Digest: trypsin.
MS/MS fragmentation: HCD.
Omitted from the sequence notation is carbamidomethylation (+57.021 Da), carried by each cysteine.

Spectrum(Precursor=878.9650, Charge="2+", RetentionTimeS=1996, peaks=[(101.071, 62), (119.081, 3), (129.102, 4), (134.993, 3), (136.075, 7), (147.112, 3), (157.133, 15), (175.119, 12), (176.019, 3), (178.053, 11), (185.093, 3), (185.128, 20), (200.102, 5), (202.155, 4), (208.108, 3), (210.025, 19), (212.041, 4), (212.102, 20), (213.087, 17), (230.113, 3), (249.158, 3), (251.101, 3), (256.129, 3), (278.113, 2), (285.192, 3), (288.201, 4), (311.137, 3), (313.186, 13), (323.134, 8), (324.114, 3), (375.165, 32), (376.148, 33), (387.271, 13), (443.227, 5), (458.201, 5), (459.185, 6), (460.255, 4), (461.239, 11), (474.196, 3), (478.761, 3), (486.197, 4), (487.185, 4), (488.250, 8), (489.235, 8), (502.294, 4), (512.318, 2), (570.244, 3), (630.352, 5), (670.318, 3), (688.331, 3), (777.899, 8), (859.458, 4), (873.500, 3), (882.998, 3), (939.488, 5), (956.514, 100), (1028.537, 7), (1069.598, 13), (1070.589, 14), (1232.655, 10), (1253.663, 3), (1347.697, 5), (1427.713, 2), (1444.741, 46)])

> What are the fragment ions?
[(956.514, "y8"), (101.071, "immonium Q"), (1444.741, "y12"), (376.148, "internal PN[Deamidated]Y"), (185.128, "b2"), (212.102, "internal TQ-H2O"), (213.087, "internal PN[Deamidated]"), (157.133, "a2"), (313.186, "b3"), (1069.598, "y9"), (387.271, "y3"), (175.119, "y1"), (1232.655, "y10"), (777.899, "y13-H2O++"), (489.235, "internal PN[Deamidated]YI"), (136.075, "immonium Y"), (200.102, "internal AQ"), (1347.697, "y11"), (939.488, "y8-NH3"), (630.352, "y5"), (859.458, "y7"), (288.201, "y2"), (502.294, "y4"), (230.113, "internal TQ"), (285.192, "a3"), (688.331, "b6"), (670.318, "b6-H2O"), (478.761, "y8++"), (185.093, "internal PN[Deamidated]-CO"), (1427.713, "y12-NH3")]

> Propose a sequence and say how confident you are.
IAQPN[Deamidated]YIPTQQDVLR
Probability: 0.99

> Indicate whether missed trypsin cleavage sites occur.
None were missed.

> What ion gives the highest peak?
The peak at m/z 956.514 is assigned to y8, which represents the last 8 residues (PTQQDVLR), charge 1+.

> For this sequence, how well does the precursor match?
Error in ppm: -0.1 (calculated m/z 878.9651).

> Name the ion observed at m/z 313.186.
Peak m/z 313.186 -> b3: the first 3 residues (IAQ), charge 1+.